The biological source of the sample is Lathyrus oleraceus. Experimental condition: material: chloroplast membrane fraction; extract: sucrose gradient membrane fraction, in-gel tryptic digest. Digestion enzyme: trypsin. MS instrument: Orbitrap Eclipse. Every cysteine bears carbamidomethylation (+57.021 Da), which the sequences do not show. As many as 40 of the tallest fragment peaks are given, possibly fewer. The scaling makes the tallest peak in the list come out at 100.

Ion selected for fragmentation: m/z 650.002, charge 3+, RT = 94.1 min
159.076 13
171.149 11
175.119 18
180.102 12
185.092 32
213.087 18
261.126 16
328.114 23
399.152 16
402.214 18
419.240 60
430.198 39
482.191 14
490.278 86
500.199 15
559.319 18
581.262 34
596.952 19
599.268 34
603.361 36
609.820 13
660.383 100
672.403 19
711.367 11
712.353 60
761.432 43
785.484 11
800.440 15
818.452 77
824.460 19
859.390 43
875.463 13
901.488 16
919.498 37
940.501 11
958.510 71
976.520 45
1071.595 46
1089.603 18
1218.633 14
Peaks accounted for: internal-GT (159.08), y1 (175.12), a2 (185.09), b2 (213.09), internal-IM(ox) (261.13), b3 (328.11), b4 (399.15), y3-NH3 (402.21), y3 (419.24), b5-H2O (482.19), y4 (490.28), b5 (500.20), b6-H2O (581.26), b6 (599.27), y5 (603.36), y12-H2O 2+ (609.82), y6 (660.38), b7 (712.35), y7 (761.43), y8-H2O (800.44), y8 (818.45), b8 (859.39), y9-H2O (901.49), y9 (919.50), y10-H2O (958.51), y10 (976.52), y11-H2O (1071.60), y11 (1089.60), y12-H2O (1218.63)
Possible peptides:
1. DPN(deam)ATVIM(ox)LGTGTGIAPFR (98%)
Modifications: deamidation on N3 and oxidation on M8; Monoisotopic mass: 1946.9772 Da; Share of listed intensity explained: 85%; Bond coverage: 16 of 18; Precursor neutral mass: 1946.984 Da